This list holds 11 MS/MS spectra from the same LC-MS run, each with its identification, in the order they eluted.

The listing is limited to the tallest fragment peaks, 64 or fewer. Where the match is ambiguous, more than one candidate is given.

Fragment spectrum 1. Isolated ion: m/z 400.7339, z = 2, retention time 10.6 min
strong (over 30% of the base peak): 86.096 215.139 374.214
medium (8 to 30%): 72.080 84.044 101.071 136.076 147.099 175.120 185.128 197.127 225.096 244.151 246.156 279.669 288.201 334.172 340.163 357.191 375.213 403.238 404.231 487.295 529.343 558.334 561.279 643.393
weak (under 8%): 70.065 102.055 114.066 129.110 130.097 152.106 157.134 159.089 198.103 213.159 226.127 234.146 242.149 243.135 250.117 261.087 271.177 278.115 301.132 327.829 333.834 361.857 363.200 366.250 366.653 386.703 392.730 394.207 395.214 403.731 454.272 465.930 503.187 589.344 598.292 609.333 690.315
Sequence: ELALQAR
How sure: fairly high, 95%
Peak annotations:
84.044,imm. E-H2O
86.096,imm. L/I
101.071,imm. Q
102.055,a1
157.134,int(LA-CO)
175.120,y1
185.128,int(LA)
215.139,a2
242.149,int(LQ)
243.135,b2
244.151,y4++
246.156,y2
279.669,y5++
357.191,y3-NH3
374.214,y3
487.295,y4
558.334,y5
609.333,b6-NH3

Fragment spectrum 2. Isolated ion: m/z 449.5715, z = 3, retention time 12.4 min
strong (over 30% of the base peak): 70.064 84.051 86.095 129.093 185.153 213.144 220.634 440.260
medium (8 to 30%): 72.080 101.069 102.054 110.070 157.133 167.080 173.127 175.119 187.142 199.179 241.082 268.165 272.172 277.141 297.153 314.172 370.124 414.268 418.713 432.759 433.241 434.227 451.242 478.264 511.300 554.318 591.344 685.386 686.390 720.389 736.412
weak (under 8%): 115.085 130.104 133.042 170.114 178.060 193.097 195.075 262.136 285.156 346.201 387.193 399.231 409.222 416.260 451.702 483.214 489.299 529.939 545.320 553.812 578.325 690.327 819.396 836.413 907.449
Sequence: (pyro)-QEELKPQAPAPR
How sure: high, 99%
Peak annotations:
70.064,imm. P
86.095,imm. L/I
102.054,imm. E
175.119,y1
220.634,y4++
241.082,b2
272.172,y2
297.153,b5-H2O++
370.124,b3
418.713,b7++
432.759,y8++
440.260,y4
483.214,b4
489.299,y9++
511.300,y5
553.812,y10++
736.412,y7
819.396,b7-NH3
836.413,b7
907.449,b8

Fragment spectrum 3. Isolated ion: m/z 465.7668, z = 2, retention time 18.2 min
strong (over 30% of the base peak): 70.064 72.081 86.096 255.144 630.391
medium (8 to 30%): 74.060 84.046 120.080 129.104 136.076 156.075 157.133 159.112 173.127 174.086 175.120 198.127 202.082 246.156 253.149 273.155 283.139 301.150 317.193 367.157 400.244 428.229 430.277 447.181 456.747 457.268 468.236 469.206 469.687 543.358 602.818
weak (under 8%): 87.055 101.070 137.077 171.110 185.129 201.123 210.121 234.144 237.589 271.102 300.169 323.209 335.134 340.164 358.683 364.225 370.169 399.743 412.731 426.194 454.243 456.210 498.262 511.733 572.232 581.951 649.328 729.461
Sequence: GGSVSLLAAR
How sure: high, 99%
Peak annotations:
72.081,imm. V
86.096,imm. L/I
87.055,a2
157.133,int(LA-CO)
173.127,int(SL-CO)
174.086,a3
175.120,y1
185.129,int(LA)
201.123,int(SL)
202.082,b3
246.156,y2
273.155,a4
283.139,b4-H2O
300.169,y3-NH3
301.150,b4
317.193,y3
370.169,b5-H2O
399.743,y8-H2O++
430.277,y4
543.358,y5
630.391,y6
729.461,y7

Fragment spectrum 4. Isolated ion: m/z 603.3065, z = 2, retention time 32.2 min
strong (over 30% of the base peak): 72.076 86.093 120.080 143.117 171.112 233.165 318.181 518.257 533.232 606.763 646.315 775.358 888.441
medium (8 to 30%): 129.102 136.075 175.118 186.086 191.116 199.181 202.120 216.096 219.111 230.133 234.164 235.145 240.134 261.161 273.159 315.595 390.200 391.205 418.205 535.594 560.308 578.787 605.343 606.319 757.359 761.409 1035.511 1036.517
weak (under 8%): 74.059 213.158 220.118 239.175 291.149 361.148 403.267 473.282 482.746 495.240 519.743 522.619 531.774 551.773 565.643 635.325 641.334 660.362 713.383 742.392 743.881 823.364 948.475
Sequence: AVFLEIDQDR
How sure: high, 99%
Peak annotations:
120.080,imm. F
143.117,a2
171.112,b2
175.118,y1
233.165,int(FL-CO)
261.161,int(FL)
318.181,b3
390.200,int(FLE)
418.205,y3
518.257,y8++
533.232,y4
560.308,b5
646.315,y5
775.358,y6
888.441,y7
1035.511,y8
1036.517,y8 M+1

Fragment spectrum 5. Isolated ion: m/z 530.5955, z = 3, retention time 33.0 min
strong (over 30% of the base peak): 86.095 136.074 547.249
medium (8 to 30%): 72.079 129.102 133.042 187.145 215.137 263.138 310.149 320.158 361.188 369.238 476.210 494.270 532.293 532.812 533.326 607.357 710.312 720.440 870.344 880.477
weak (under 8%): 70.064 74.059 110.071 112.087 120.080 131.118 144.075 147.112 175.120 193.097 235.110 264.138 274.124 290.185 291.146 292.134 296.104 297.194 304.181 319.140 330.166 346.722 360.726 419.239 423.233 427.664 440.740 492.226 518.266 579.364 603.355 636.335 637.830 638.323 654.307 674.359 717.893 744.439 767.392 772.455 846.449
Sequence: TAHIALLC(cam)YADGER
How sure: high, 99%
Peak annotations:
74.059,a1
86.095,imm. L/I
110.071,imm. H
112.087,imm. R-NH3
133.042,imm. C(cam)
136.074,imm. Y
175.120,y1
235.110,int(YA)
274.124,y5++
304.181,b6++
310.149,b3
360.726,b7++
361.188,y3
423.233,b4
440.740,b8++
476.210,y4
492.226,y8++
494.270,b5
547.249,y5
579.364,a6
607.357,b6
710.312,y6
720.440,b7
870.344,y7
880.477,b8

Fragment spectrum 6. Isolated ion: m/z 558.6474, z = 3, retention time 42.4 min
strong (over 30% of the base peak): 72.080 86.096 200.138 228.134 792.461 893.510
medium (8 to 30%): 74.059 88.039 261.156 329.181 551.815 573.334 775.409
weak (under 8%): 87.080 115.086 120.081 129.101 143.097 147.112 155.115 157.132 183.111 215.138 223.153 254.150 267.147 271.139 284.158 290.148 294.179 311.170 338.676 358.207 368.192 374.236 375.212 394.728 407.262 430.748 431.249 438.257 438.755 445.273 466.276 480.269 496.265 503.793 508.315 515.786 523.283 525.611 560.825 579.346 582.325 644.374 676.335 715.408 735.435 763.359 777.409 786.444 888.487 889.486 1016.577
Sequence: VPGHVDAVLAAAQALNK
How sure: high, 99%
Peak annotations:
72.080,imm. V
74.059,y1++
86.096,imm. L/I
88.039,imm. D
129.101,y1-H2O
147.112,y1
254.150,b3
261.156,y2
271.139,int(AAQ)
338.676,b7++
358.207,y7++
374.236,y3
445.273,y4
480.269,b10++
515.786,b11++
573.334,y5
644.374,y6
676.335,b7
715.408,y7
775.409,b8
786.444,y8
888.487,b9

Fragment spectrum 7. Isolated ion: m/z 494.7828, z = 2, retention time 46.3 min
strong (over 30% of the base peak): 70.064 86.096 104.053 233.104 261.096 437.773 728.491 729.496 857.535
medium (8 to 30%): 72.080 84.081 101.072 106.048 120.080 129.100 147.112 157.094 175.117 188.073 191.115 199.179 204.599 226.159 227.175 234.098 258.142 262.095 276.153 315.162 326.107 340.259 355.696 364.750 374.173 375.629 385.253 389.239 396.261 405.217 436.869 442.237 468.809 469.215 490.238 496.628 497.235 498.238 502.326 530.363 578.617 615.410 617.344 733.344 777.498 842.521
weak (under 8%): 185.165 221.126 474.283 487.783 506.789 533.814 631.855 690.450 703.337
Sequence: MELILLEK
How sure: fairly high, 90%
Peak annotations:
84.081,imm. K-NH3
86.096,imm. L/I
104.053,imm. M
147.112,y1
258.142,y2-H2O
276.153,y2
340.259,int(LIL)
364.750,y6++
374.173,b3
389.239,y3
502.326,y4
615.410,y5
728.491,y6
857.535,y7

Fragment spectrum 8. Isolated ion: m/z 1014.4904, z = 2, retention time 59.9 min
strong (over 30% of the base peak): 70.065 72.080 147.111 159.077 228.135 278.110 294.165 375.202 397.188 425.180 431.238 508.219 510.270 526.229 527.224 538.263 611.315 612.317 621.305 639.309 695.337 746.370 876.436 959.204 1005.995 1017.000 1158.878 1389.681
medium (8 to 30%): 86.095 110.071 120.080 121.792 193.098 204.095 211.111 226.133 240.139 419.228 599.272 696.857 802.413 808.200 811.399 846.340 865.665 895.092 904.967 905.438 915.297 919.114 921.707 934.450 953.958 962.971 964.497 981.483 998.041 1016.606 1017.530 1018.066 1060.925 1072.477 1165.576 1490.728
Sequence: GYGFITPQSGDDLFVHFK
How sure: fairly high, 90%
Peak annotations:
70.065,imm. P
72.080,imm. V
86.095,imm. L/I
110.071,imm. H
120.080,imm. F
147.111,y1
193.098,a2
278.110,b3
397.188,a4
419.228,int(GFIT)
425.180,b4
431.238,y3
510.270,a5
538.263,b5
611.315,a6
621.305,b6-H2O
639.309,b6
695.337,y12++
802.413,y14++
1005.995,precursor-NH3++
1389.681,y12
1490.728,y13

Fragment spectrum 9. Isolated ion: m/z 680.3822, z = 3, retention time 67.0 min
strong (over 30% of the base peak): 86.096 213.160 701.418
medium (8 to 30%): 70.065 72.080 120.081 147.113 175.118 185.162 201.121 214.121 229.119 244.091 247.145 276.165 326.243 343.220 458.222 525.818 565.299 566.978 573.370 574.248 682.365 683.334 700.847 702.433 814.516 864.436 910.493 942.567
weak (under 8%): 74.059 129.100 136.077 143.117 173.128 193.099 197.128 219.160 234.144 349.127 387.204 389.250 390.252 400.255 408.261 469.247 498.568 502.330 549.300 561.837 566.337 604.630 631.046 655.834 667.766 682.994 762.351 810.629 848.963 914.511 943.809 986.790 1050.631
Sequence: IVIAGDTLANEQIQALLTR
How sure: high, 99%
Peak annotations:
72.080,imm. V
74.059,imm. T
86.096,imm. L/I
175.118,y1
185.162,a2
213.160,b2
244.091,int(NE)
276.165,y2
326.243,b3
389.250,y3
502.330,y4
573.370,y5
701.418,y6
814.516,y7
848.963,y16-NH3++
942.567,y8

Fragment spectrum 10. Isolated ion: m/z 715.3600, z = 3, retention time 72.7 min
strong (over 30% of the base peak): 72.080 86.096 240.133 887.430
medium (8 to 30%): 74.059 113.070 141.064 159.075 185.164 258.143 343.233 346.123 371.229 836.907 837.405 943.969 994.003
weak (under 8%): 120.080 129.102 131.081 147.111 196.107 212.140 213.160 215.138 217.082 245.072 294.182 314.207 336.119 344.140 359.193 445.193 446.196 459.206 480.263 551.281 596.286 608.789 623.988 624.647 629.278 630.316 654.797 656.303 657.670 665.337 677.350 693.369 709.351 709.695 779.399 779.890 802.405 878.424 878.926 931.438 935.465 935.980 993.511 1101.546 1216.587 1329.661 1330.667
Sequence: GTVITDEVLDGLEHGQWFK
How sure: high, 99%
Peak annotations:
72.080,imm. V
74.059,y1++
86.096,imm. L/I
120.080,imm. F
129.102,y1-H2O
131.081,a2
141.064,b2-H2O
147.111,y1
159.075,b2
185.164,int(VI-CO)
213.160,int(VI)
215.138,int(IT)
217.082,int(TD)
240.133,b3-H2O
258.143,b3
294.182,y2
314.207,int(TVI)
343.233,a4
346.123,int(TDE)
371.229,b4
445.193,int(TDEV)
459.206,int(ITDE)
480.263,y3
551.281,y9++
608.789,y10++
665.337,y5
709.351,precursor-H2O+++
709.695,precursor-NH3+++
779.399,y13++
802.405,y6
836.907,y14++
837.405,y14++ M+1
878.424,y15-H2O++
878.926,y15-NH3++
887.430,y15++
931.438,y7
935.465,y16-NH3++
943.969,y16++
993.511,y17++
1101.546,y9
1216.587,y10
1329.661,y11
1330.667,y11 M+1

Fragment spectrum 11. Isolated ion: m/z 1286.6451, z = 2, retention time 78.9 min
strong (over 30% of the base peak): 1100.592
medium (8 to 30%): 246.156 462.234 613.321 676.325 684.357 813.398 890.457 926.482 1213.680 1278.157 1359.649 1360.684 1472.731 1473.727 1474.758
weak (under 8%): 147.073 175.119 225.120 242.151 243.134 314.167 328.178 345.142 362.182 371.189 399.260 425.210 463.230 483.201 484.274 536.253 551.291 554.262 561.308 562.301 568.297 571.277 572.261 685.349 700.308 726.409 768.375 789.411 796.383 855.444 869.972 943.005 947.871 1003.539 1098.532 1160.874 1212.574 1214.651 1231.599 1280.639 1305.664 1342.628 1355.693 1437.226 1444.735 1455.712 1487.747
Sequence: LQELEAELGDNFIPLTLDVTDAR
How sure: high, 99%
Peak annotations:
175.119,y1
225.120,b2-NH3
242.151,b2
243.134,int(EL)
246.156,y2
371.189,b3
462.234,y4
484.274,b4
613.321,b5
676.325,y6
684.357,b6
789.411,y7
813.398,b7
890.457,y8
926.482,b8
1003.539,y9
1098.532,b10
1100.592,y10
1212.574,b11
1213.680,y11
1278.157,precursor-NH3++
1342.628,b12-NH3
1359.649,b12
1444.735,a13
1455.712,b13-NH3
1472.731,b13
1473.727,b13 M+1

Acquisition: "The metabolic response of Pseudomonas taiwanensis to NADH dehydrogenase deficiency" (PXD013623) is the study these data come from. The sample derives from Pseudomonas taiwanensis. Experimental condition: strain: VLB120; material: cells. Digestion enzyme: trypsin. MS used: 6550 iFunnel Q-TOF LC/MS.